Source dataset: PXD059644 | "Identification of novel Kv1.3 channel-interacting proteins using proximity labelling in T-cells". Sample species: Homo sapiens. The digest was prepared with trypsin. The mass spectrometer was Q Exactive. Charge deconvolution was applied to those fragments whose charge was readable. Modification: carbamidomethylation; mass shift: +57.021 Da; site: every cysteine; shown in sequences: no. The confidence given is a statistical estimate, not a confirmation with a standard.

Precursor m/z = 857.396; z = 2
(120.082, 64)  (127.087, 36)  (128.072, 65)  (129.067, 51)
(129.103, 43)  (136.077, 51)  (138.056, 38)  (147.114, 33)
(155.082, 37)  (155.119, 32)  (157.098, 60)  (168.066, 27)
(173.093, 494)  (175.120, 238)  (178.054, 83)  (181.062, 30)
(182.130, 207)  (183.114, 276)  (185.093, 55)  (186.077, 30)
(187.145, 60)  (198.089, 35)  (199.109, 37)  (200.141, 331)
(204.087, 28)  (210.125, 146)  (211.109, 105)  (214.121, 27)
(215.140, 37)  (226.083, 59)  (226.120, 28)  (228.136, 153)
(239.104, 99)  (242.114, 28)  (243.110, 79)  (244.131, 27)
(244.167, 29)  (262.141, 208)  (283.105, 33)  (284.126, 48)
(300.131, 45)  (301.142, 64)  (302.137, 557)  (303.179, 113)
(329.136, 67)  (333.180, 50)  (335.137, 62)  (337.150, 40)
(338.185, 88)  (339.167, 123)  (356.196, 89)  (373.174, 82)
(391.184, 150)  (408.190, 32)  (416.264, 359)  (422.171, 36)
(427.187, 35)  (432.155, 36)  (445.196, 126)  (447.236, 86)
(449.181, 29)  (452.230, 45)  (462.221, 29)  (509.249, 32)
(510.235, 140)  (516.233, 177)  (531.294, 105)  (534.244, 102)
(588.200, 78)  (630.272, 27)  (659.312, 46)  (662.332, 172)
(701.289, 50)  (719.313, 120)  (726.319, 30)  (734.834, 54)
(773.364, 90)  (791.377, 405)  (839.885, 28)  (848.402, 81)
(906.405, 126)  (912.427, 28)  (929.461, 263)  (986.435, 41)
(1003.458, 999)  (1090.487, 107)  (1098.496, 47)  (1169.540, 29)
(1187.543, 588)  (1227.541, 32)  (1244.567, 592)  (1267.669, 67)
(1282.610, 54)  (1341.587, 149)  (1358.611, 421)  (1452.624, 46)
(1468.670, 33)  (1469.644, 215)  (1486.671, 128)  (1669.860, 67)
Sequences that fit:
- QVQNGPSPDEMDIQR, probability 0.99
Modifications: none; Formula: C69H112N22O27S; Theoretical neutral mass: 1712.7788 Da; Explained intensity: 59%; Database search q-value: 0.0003; Taxon: Homo sapiens; Order not fixed by the main ion series: Q1-V2
Ion assignments:
127.087: GP-CO internal
155.082: GP internal
157.098: PS-CO internal
175.120: y1
185.093: PS internal
200.141: a2
210.125: b2-H2O
211.109: b2-NH3
228.136: b2
242.114: GPS internal
243.110: QN internal
300.131: QNG internal
303.179: y2
338.185: b3-H2O
339.167: b3-NH3
356.196: b3
416.264: y3
445.196: y7-NH3++
452.230: b4-H2O
509.249: b5-H2O
510.235: b5-NH3
531.294: y4
588.200: PDEMD internal
662.332: y5
701.289: PDEMDI internal
734.834: y13-H2O++
773.364: y6-H2O
791.377: y6
848.402: p-H2O++
906.405: y7
986.435: y8-NH3
1003.458: y8
1090.487: y9
1169.540: y10-H2O
1187.543: y10
1227.541: y11-NH3
1244.567: y11
1341.587: y12-NH3
1358.611: y12
1468.670: y13-H2O
1469.644: y13-NH3
1486.671: y13